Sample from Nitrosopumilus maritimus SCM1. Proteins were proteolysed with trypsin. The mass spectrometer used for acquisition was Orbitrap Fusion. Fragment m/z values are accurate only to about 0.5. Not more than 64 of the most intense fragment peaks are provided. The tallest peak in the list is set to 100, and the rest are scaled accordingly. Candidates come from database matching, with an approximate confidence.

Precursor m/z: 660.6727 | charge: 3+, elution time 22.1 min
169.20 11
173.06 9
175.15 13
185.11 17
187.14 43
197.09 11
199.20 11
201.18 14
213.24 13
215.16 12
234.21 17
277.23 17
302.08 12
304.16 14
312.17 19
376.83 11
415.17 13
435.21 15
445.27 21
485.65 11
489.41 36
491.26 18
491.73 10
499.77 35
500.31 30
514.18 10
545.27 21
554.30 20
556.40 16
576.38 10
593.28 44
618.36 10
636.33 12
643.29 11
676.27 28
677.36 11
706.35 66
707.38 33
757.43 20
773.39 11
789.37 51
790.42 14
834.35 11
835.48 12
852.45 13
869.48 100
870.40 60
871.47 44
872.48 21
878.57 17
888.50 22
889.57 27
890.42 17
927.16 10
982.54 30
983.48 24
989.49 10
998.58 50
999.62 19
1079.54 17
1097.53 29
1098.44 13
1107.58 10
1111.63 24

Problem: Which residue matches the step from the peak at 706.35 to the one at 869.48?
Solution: Measured gap 163.13 versus residue mass 163.06: a match to tyrosine (Y).

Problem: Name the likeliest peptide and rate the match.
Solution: KKPVTPTMDIYLDDESK
Posterior probability: 99%
Not ruled out: none close

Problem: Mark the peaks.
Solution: 234.21 [y2] | 376.83 [b7^2+] | 491.73 [y8^2+] | 499.77 [b9^2+] | 554.30 [b5] | 556.40 [b10^2+] | 593.28 [y5] | 706.35 [y6] | 707.38 [y6 M+1] | 869.48 [y7] | 870.40 [y7 M+1] | 982.54 [y8] | 983.48 [y8 M+1] | 998.58 [b9] | 999.62 [b9 M+1] | 1079.54 [y9-H2O] | 1097.53 [y9] | 1098.44 [y9 M+1] | 1111.63 [b10]

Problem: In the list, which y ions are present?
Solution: y2, y5, y6, y7, y8 and y9.

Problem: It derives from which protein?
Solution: Multifunctional fusion protein (rpo1C, A9A460), residues 986 to 1002.